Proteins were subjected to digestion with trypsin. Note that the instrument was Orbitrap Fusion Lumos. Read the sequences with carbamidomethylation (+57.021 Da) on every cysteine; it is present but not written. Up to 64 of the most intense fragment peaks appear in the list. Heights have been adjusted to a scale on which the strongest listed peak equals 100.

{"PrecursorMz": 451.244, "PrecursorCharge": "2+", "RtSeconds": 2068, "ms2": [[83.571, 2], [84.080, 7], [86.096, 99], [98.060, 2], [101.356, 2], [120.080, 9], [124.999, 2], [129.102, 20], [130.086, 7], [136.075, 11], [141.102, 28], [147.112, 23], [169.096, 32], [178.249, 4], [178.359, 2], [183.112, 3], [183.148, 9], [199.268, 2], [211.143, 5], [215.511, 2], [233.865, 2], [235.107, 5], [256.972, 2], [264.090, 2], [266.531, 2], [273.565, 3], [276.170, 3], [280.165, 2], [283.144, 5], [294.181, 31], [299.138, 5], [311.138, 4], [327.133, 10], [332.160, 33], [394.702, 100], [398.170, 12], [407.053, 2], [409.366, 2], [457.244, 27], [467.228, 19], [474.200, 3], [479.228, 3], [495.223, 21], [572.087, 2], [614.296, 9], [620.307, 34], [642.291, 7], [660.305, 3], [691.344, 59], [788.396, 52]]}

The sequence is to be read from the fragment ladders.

From precursor m/z 451.244 and charge 2+, the neutral mass comes to 900.473 Da.

Start at 19.018 (water plus a proton) and follow the y series from the C-terminus:
y1 147.112: +128.094 = K
y2 294.181: +147.069 = F
y3 457.244: +163.063 = Y
y4 620.307: +163.063 = Y
y5 691.344: +71.037 = A
y6 788.396: +97.052 = P
From the final y ion to the full peptide (MH+): 113.08 = L/I

The spectrum is assigned to IPAYYFK, calculated mass 900.475 Da. These steps cannot tell L from I.

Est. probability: 0.99
Assigned peaks: 147.112 y1 +K, 294.181 y2 +F, 457.244 y3 +Y, 620.307 y4 +Y, 691.344 y5 +A, 788.396 y6 +P, 394.702 y6++, 211.143 b2 +IP, 129.102 y1-H2O, 130.086 y1-NH3, 276.170 y2-H2O, 183.148 a2, 141.102 internal PA-CO, 169.096 internal PA, 235.107 internal AY, 283.144 internal YF-CO, 299.138 internal YY-CO, 311.138 internal YF, 327.133 internal YY, 332.160 internal PAY, 398.170 internal AYY, 474.200 internal YYF, 495.223 internal PAYY, 642.291 internal PAYYF, 84.080 imm. K-NH3, 86.096 imm. L/I, 120.080 imm. F, 136.075 imm. Y